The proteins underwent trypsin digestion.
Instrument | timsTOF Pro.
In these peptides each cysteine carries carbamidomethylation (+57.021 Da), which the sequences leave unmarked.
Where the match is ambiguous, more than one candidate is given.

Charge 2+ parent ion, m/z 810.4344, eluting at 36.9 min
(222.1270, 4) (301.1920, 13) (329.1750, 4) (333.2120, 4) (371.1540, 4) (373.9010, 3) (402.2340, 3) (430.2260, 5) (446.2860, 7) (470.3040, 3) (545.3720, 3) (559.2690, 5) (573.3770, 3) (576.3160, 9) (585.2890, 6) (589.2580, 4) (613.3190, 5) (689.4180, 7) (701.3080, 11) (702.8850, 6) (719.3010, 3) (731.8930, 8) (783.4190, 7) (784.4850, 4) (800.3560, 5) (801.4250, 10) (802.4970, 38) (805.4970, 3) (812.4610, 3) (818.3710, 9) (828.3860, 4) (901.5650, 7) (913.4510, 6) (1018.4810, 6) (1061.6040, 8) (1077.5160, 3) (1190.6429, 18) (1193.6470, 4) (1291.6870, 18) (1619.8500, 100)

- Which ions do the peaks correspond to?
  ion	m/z
y3	333.2120
a5	402.2340
b5	430.2260
y5	545.3720
b6	559.2690
y7	689.4180
y13^2	702.8850
b7	719.3010
y8-18	784.4850
b8-18	800.3560
precursor-18^2	801.4250
y8	802.4970
b8	818.3710
y9	901.5650
b9-18	913.4510
b10	1018.4810
y10	1061.6040
y11	1190.6429
y12	1291.6870

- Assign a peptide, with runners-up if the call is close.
  GTGLTECVLSGVLSVK
Conf.: 99%
Alternatives: none

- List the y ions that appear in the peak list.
  y3, y5, y7, y8, y9, y10, y11, y12 and y13.

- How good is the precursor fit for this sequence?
  The error is -3.6 ppm, given a calculated m/z of 810.4373.

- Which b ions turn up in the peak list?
  b5, b6, b7, b8 and b10.